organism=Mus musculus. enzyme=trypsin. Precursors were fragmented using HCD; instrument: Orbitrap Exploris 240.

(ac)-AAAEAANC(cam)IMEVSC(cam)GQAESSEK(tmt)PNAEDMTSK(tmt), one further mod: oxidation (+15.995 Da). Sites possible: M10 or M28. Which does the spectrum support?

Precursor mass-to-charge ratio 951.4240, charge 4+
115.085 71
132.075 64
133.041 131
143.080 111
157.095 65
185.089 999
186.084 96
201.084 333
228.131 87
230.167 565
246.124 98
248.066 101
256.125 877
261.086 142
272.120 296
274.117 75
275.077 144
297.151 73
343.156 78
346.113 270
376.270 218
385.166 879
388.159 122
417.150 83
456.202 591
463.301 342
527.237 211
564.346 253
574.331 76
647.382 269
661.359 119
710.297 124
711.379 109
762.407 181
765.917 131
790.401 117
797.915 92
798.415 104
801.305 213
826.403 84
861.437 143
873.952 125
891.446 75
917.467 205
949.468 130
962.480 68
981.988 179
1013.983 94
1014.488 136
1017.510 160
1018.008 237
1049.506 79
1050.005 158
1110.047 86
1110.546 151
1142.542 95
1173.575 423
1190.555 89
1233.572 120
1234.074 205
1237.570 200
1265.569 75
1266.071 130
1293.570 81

The site of modification is M28; the peptide is (ac)-AAAEAANC(cam)IMEVSC(cam)GQAESSEK(tmt)PNAEDM(ox)TSK(tmt). Localization to M28 is in line with y4 at 711.379, y13^2 at 949.468 and y9 at 1237.570; localization to M10 is not.

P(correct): 99%
Identified fragments: internal-AA-CO at 115.085; imm(C(cam)) at 133.041; internal-AA at 143.080; a2 at 157.095; b2 at 185.089; internal-AN at 186.084; internal-AE at 201.084; a3 at 228.131; whole tag at 230.167; internal-C(cam)I-CO at 246.124; internal-SC(cam) at 248.066; b3 at 256.125; internal-ME at 261.086; internal-AAE at 272.120; internal-C(cam)I at 274.117; internal-NC(cam) at 275.077; internal-AAEA at 343.156; internal-ANC(cam) at 346.113; y1 at 376.270; b4 at 385.166; internal-NC(cam)I at 388.159; internal-AANC(cam) at 417.150; b5 at 456.202; y2 at 463.301; b6 at 527.237; y3 at 564.346; internal-SEK(tmt) at 574.331; y4-CH4SO at 647.382; internal-SSEK(tmt) at 661.359; y4 at 711.379; y5-CH4SO at 762.407; y10-CH4SO^2 at 765.917; y10^2 at 797.915; y10^2 13C at 798.415; b8 at 801.305; y5 at 826.403; y6-CH4SO at 891.446; y13-CH4SO^2 at 917.467; y13^2 at 949.468; y7-CH4SO at 962.480; y14-CH4SO^2 at 981.988; y14^2 at 1013.983; y14^2 13C at 1014.488; y15-CH4SO^2 at 1017.510; y15-CH4SO^2 13C at 1018.008; y15^2 at 1049.506; y15^2 13C at 1050.005; y9-CH4SO at 1173.575; y19-CH4SO^2 at 1233.572; y19-CH4SO^2 13C at 1234.074; y9 at 1237.570; y19^2 at 1265.569; y19^2 13C at 1266.071